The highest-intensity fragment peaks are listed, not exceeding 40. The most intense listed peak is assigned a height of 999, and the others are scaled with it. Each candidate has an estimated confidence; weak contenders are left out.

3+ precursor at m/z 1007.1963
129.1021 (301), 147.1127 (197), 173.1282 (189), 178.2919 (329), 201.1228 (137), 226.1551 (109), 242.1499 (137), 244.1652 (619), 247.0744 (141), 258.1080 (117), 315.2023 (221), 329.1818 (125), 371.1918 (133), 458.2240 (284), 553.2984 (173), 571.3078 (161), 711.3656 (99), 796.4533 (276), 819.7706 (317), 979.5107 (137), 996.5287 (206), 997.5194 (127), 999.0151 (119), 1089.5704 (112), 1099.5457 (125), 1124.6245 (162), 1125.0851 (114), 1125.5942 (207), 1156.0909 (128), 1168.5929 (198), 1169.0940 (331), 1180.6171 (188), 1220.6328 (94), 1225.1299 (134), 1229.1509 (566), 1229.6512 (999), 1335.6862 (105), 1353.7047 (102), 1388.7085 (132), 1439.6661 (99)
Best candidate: SLQELLSAHSLSSWGAEVKAEPGEVVAPK (prob. 0.99)
Matched intensity: 61%
Cleavages seen: 15 of 28
Neutral mass: 3018.567 Da
Order not shown by the fragments: S1-L2, S10-S13, W14-V18, A20-E21, P22-V26
Fragment assignments: y2 at 244.1652; y23++ isotope at 1169.0940; y1-H2O at 129.1021; b4 at 458.2240; y8 at 796.4533; y3 at 315.2023; y22++ isotope at 1125.5942; y10 at 996.5287; y23++ at 1168.5929; y1 at 147.1127; a2 at 173.1282; b5-H2O at 553.2984; y11 at 1124.6245; b5 at 571.3078; b9 at 979.5107; int(LQ) at 242.1499; b2 at 201.1228; y24++ at 1225.1299; int(LQE) at 371.1918; b27++ at 1388.7085; b3 at 329.1818; int(QE) at 258.1080; y22++ at 1125.0851; y21++ at 1089.5704; y2-H2O at 226.1551; b13-H2O at 1335.6862; b13 at 1353.7047

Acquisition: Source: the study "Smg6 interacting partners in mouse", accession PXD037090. The sample derives from Mus musculus. Sample details: material: chromatoid body from testis; genotype: Smg6 germ-cell conditional knockout (Ngn3-Cre); extract: DDX4 immunoprecipitation (chromatoid body isolation). Protein digestion was performed with trypsin. Run on LTQ Orbitrap Elite, fragmented with HCD.